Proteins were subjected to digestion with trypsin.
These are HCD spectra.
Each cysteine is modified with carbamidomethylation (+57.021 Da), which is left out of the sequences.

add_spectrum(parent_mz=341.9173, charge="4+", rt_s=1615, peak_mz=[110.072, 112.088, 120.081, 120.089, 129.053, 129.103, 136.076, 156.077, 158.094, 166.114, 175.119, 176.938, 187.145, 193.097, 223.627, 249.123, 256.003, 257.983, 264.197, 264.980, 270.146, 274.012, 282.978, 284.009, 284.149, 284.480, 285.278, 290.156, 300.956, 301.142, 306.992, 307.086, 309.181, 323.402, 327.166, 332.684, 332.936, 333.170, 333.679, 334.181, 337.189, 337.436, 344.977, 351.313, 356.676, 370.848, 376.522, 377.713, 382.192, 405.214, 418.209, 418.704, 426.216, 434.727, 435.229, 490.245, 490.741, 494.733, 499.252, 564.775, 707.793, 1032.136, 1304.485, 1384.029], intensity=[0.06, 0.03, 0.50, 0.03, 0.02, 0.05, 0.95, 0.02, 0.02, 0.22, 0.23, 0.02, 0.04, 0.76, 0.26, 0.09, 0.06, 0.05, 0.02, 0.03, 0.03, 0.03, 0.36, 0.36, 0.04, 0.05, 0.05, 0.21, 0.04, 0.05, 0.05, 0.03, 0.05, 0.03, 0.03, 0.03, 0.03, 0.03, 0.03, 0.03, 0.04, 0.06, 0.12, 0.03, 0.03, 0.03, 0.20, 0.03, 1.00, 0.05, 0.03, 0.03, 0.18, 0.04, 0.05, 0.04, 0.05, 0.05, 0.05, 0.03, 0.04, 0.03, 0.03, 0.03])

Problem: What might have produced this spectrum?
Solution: GYFEHREDRR
Probability: 95%
Alternatives: none

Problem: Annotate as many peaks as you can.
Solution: {"y8^3+": 382.192, "immonium Y": 136.076, "a2": 193.097, "immonium F": 120.081, "y3^2+": 223.627, "y1": 175.119, "y2^2+": 166.114, "y6^3+": 290.156, "y6-17^2+": 426.216, "immonium H": 110.072, "y7^2+": 499.252, "y7-17^2+": 490.741, "y6^2+": 434.727, "y7-18^2+": 490.245, "y7^3+": 333.170, "immonium R-17": 112.088, "y1-17": 158.094}

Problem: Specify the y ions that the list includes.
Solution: y1, y2, y3, y6, y7 and y8.